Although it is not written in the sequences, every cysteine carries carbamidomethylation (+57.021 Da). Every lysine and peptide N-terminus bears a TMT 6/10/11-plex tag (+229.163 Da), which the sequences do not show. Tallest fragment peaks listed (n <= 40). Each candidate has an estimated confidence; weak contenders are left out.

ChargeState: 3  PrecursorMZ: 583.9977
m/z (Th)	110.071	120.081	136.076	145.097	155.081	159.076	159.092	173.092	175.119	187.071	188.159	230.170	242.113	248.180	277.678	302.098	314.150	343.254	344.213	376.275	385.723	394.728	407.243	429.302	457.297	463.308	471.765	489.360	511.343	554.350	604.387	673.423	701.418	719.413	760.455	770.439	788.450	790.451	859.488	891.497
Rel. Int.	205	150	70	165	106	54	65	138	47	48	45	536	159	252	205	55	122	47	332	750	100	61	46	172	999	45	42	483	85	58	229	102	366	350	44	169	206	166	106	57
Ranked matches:
#1 NLPFSATADDLK (prob. 99%)
Molecular formula: C73[13C]8H130N16[15N]2O24
Precursor error: -0.1 ppm
Intensity explained: 79%
Backbone bonds with an ion: 11 of 11
Source protein: Nucleolin (ncl, I3K3Q2)
Position in protein: 381-392
Order taken from the database: none
Matched peaks: immonium F 120.081, int AT-28 145.097, int AT-18 155.081, int SA 159.076, int AT 173.092, int AD 187.071, tag ion 230.170, int ADD 302.098, b1 344.213, y1 376.275, a2 429.302, b2 457.297, y2 489.360, b3 554.350, y3 604.387, a4 673.423, b4 701.418, y4 719.413, a5 760.455, b5-18 770.439, b5 788.450, y5 790.451, b6 859.488, y6 891.497

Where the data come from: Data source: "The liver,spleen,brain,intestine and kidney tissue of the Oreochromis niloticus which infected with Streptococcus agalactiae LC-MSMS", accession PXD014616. This sample is of Oreochromis niloticus niloticus origin. Nile tilapia were infected with a virulent Streptococcus agalactiae strain (HN016) or its attenuated passage-derived strain (YM001), alongside uninfected controls, to study how the pathogen causes acute meningitis. Host tissues were analysed by TMT-labelled quantitative proteomics with high-pH peptide fractionation. Conditions of this sample: fraction: 10. The peptides result from digestion with trypsin. Note that the data were acquired on Q Exactive with HCD fragmentation.